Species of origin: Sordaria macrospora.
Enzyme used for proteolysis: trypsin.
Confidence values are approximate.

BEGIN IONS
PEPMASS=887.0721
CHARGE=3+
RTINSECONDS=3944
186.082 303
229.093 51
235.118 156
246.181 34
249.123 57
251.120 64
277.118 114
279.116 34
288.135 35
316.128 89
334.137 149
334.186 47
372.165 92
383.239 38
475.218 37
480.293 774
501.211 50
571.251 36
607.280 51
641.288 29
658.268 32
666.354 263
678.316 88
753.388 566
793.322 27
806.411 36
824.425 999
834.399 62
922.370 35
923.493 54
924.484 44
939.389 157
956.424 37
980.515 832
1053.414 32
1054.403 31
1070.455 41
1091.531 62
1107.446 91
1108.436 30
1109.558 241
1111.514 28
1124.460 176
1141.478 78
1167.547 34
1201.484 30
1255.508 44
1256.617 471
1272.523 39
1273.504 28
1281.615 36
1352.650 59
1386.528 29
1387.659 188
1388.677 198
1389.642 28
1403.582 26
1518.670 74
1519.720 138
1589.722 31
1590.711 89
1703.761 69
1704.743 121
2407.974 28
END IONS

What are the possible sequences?
GQWENNNLNAMMFEGVASGEPHVK
How sure: 99%

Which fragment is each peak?
246.181,y2
383.239,y3
480.293,y4
666.354,y6
753.388,y7
824.425,y8
923.493,y9
980.515,y10
1109.558,y11
1256.617,y12
1387.659,y13
1589.722,y15
372.165,b3
501.211,b4
956.424,b8
1070.455,b9
1272.523,b11
1403.582,b12
806.411,y8-H2O
1091.531,y11-H2O
939.389,b8-NH3
1124.460,b10-NH3
1255.508,b11-NH3
229.093,internal-NN
235.118,internal-PH
249.123,internal-FE-CO
251.120,internal-MF-CO
277.118,internal-FE
279.116,internal-MF
288.135,internal-WE-CO
316.128,internal-WE
334.137,internal-FEG
334.186,internal-PHV